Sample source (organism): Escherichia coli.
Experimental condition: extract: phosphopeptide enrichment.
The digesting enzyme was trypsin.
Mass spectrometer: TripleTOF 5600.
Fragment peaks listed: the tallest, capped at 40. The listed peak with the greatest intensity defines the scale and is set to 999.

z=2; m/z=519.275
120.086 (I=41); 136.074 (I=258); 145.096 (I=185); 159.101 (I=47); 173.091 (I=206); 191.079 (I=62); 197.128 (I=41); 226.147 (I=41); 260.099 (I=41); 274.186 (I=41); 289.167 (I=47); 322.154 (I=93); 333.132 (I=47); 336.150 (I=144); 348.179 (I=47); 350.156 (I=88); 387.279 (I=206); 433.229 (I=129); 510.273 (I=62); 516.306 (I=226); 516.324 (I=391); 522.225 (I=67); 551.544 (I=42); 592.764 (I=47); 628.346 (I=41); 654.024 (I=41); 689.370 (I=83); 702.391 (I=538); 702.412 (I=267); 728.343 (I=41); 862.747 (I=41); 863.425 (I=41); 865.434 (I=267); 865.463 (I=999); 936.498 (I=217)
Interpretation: TAYWELVR, 99%
Formula: C49H72N12O13
Intensity explained: 60%
Cleavages seen: 6 of 7
Organism: Escherichia coli
Neutral mass: 1036.535 Da
Ion assignments:
- 274.186: y2+ +VR
- 516.306: y4+ +EL
- 702.391: y5+ +W
- 865.463: y6+ +Y
- 433.229: y6++
- 936.498: y7+ +A
- 173.091: b2+ +TA
- 336.150: b3+ +Y
- 522.225: b4+ +W
- 863.425: b7+ +ELV
- 145.096: a2+
- 510.273: precursor-H2O++
- 136.074: imm Y